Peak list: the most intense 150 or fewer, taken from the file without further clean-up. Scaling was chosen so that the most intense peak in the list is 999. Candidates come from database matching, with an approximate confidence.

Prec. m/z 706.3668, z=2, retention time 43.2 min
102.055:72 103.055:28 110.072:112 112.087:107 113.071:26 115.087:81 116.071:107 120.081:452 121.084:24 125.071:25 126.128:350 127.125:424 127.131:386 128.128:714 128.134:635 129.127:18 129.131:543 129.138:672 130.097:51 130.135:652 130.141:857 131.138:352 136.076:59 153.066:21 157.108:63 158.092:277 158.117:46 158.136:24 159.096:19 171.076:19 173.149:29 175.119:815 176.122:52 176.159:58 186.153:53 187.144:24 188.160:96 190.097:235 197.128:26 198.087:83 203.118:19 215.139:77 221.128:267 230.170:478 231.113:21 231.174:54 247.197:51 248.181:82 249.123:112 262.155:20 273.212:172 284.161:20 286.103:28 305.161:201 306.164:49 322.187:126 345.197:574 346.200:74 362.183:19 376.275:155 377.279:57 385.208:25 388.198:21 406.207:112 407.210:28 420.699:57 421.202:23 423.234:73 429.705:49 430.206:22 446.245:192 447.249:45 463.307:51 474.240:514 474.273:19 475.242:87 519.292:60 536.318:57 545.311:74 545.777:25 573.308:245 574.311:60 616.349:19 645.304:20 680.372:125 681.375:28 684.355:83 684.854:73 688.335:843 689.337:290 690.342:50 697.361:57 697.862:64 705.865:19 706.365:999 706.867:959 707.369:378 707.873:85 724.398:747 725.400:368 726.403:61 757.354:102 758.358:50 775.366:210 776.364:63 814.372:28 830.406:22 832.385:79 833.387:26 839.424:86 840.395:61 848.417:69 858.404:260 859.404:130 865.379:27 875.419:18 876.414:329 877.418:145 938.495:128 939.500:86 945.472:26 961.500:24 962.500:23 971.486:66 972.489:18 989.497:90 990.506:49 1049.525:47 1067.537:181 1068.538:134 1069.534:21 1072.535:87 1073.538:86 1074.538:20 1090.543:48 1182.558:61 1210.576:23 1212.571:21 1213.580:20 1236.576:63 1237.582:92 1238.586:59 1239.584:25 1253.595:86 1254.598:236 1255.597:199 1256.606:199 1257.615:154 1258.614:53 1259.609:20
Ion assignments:
mz,ion
175.119,y1 +R
322.187,y2 +F
423.234,y3 +T
536.318,y4 +L
724.398,y6 +ST
839.424,y7 +D
938.495,y8 +V
1067.537,y9 +E
345.197,b1 +(tmt)-N(deam)
474.240,b2 +E
573.308,b3 +V
688.335,b4 +D
775.366,b5 +S
876.414,b6 +T
989.497,b7 +L
1090.543,b8 +T
157.108,y1-18
158.092,y1-17
305.161,y2-17
406.207,y3-17
519.292,y4-17
1049.525,y9-18
757.354,b5-18
858.404,b6-18
971.486,b7-18
1072.535,b8-18
446.245,a2
545.311,a3
848.417,a6
961.500,a7
697.361,p-18^2+
706.365,p^2+
187.144,internal TL-28
197.128,internal TL-18
215.139,internal TL
221.128,internal TF-28
231.113,internal TF-18
249.123,internal TF
102.055,imm(E)
112.087,imm(R-17)
120.081,imm(F)
230.170,cleaved tag
126.128,reporter ion
127.125,reporter ion
127.131,reporter ion
128.128,reporter ion
128.134,reporter ion
129.127,reporter ion
129.131,reporter ion
129.138,reporter ion
130.135,reporter ion
130.141,reporter ion
131.138,reporter ion
121.084,imm(F) iso1
159.096,y1-17 iso1
176.122,y1 iso1
231.174,cleaved tag iso1
306.164,y2-17 iso1
346.200,b1 iso1
407.210,y3-17 iso1
447.249,a2 iso1
475.242,b2 iso1
574.311,b3 iso1
689.337,b4 iso1
690.342,b4 iso2
697.862,p-18^2+ iso1
706.867,p^2+ iso1
707.369,p^2+ iso2
707.873,p^2+ iso3
725.400,y6 iso1
726.403,y6 iso2
758.358,b5-18 iso1
776.364,b5 iso1
859.404,b6-18 iso1
877.418,b6 iso1
939.500,y8 iso1
962.500,a7 iso1
972.489,b7-18 iso1
990.506,b7 iso1
1068.538,y9 iso1
1069.534,y9 iso2
1073.538,b8-18 iso1
1074.538,b8-18 iso2
Putative IDs:
1. (tmt)-N(deam)EVDSTLTFR | 0.99
Chemical formula: C58[13C]4H99N14[15N]O22 | Calculated monoisotopic mass: 1410.7194 Da | Precursor mass error: -0.2 ppm | Cleavages seen: 9 of 9 | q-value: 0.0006 | Organism: Mus musculus | Neutral mass: 1410.719 Da

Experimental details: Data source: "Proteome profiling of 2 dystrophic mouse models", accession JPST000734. organism=Mus musculus. Sample conditions: strain: C57BL/6 background; material: tibialis anterior muscle; health: mixed: healthy and Duchenne muscular dystrophy models; time: 16 weeks of age; multiplexed genotypes: wild type, mdx, mdx52 (3 mice each); fraction: IEF fraction 07. Digestion of the proteins employed trypsin. The spectra come from Q Exactive, and fragmentation was by HCD.